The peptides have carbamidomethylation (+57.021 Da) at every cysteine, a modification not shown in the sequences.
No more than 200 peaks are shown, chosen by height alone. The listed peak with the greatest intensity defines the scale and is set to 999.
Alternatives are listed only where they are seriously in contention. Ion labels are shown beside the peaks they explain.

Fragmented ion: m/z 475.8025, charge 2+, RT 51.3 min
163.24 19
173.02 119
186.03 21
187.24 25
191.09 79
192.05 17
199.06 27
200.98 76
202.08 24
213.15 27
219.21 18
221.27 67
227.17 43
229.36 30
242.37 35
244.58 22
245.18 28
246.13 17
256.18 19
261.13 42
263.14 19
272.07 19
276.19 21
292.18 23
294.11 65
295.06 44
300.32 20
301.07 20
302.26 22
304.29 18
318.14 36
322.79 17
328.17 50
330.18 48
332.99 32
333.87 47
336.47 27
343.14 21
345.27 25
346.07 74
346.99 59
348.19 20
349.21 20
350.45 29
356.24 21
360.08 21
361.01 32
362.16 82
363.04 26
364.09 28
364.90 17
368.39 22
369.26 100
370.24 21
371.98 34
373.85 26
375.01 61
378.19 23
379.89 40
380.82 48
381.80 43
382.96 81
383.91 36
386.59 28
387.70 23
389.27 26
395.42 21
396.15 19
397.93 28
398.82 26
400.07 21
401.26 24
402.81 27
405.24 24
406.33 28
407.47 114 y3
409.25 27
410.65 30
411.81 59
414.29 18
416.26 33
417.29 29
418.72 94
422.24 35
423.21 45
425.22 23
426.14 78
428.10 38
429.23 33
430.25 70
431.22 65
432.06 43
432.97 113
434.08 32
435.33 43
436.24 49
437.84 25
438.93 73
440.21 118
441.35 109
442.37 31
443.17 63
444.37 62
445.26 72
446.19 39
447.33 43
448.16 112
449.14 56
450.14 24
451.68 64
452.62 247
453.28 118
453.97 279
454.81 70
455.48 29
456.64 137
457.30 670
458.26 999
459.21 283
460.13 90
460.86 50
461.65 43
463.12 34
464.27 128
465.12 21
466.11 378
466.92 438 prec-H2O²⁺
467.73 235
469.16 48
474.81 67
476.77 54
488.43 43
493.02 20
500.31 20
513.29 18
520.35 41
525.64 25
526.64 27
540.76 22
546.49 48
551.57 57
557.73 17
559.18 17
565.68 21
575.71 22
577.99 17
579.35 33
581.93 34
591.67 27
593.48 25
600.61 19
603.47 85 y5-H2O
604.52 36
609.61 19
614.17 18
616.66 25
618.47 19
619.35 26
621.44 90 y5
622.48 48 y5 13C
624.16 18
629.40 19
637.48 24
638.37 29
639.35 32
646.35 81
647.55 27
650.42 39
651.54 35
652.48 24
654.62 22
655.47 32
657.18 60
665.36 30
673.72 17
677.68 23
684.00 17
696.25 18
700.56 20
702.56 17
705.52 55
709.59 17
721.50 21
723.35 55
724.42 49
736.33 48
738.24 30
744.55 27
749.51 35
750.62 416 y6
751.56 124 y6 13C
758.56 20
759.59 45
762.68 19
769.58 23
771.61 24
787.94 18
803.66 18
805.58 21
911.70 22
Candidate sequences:
#1 TVETLLLR[+6.0201]: 35%
Neutral mass: 949.590 Da

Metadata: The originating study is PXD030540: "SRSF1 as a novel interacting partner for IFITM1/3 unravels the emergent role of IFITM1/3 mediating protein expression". The sample is from Homo sapiens. Recorded for this sample: strain: SiHa; material: cell lysate streptavidin pull-down eluate; time: 24 h after transfection; extract: streptavidin affinity purification; silac mix: SBP-IFITM1 pull-down vs SBP-empty vector pull-down. Enzymatic digestion was performed using trypsin. Instrument used: LTQ Orbitrap Elite. Fragmentation used: CID. Fragment m/z values are accurate only to about 0.5.